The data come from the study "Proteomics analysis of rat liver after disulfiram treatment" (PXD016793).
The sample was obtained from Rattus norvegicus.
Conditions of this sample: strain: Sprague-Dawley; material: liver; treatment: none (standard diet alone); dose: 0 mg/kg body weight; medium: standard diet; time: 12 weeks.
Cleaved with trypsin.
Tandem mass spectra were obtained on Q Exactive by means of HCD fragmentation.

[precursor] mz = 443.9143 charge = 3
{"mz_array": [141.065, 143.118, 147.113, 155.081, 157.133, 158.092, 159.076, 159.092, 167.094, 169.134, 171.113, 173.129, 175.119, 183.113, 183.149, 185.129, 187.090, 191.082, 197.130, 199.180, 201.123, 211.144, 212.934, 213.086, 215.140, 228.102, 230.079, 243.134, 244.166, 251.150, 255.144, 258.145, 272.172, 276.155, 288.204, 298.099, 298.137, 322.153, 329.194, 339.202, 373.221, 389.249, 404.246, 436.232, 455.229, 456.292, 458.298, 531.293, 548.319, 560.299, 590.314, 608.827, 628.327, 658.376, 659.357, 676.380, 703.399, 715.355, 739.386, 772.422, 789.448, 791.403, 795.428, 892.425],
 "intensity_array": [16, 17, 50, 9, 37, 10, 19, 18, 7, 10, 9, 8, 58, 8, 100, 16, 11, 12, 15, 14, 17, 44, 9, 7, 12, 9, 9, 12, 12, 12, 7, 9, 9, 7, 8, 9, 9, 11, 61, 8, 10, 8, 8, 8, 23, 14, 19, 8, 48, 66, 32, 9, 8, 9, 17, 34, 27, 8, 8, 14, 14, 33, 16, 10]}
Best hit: LPPLPPRDDGPR
Posterior probability: 0.99
Monoisotopic mass: 1328.7201 Da; Mass error: +0.7 ppm; From protein: Cellular repressor of E1A-stimulated genes 1 (Creg1, B2GUX7)
Peaks accounted for:
  158.09 y(1)-NH3
  175.12 y(1)
  183.15 a(2)
  211.14 b(2)
  255.14 y(2)-NH3
  272.17 y(2)
  329.19 y(3)
  455.23 y(8)++
  560.30 y(10)++
  608.83 y(11)++
  676.38 internal PLPPRD
  715.36 y(6)
  892.43 y(8)-NH3